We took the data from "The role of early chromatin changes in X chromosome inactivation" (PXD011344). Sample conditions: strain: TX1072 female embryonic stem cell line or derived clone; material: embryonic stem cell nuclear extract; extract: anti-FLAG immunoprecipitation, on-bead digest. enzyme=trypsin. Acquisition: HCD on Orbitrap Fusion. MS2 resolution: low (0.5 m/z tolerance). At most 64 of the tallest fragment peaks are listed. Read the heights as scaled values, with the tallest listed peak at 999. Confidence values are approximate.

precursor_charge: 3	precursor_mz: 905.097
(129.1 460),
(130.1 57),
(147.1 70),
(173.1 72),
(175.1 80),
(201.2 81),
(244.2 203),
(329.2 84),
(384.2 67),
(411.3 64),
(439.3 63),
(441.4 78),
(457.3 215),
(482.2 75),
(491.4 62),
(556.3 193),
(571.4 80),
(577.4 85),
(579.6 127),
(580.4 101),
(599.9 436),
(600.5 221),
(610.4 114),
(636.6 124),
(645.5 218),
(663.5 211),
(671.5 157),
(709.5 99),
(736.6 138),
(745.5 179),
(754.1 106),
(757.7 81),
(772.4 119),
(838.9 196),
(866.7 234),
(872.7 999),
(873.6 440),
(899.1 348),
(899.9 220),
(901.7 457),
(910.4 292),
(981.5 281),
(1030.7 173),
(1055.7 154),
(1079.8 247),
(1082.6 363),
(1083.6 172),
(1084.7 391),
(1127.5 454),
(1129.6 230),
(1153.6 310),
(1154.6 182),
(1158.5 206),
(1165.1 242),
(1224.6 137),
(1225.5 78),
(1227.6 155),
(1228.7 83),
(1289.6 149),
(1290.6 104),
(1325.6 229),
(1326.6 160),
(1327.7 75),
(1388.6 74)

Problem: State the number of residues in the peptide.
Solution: Peptide length = 26 residues.

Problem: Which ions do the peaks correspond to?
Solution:
147.1	y1
244.2	y2
411.3	y3
482.2	y4
610.4	y5
709.5	y6
910.4	y8
981.5	y9
491.4	y9(2+)
1082.6	y10
1153.6	y11
577.4	y11(2+)
1224.6	y12
1325.6	y13
663.5	y13(2+)
1079.8	y21(2+)
201.2	b2
329.2	b3
457.3	b4
556.3	b5
671.5	b6
772.4	b7
1158.5	b11
1289.6	b12
645.5	b12(2+)
1388.6	b13
745.5	b14(2+)
866.7	b17(2+)
129.1	y1-18
384.2	y4-98
1055.7	y11-98
439.3	b4-18
736.6	b14-18(2+)
173.1	a2
1030.7	y21-98(2+) or b9
872.7	prec-98(3+)
899.1	prec-18(3+)
1154.6	y11 M+1
1225.5	y12 M+1
1290.6	b12 M+1
1326.6	y13 M+1

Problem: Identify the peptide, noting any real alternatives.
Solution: AEKQVDTEEAGMVTAATASNVKAS(+79.97)PK (95%)

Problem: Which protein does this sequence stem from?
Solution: PC4 and SFRS1-interacting protein (Psip1, Q99JF8), residues 153 to 178.

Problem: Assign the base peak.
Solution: For m/z 872.7, the assignment is prec-98(3+): the whole peptide after loss of phosphoric acid.

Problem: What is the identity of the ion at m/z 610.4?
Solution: The peak at m/z 610.4 is y5: the last 5 residues (KASPK), charge 1+.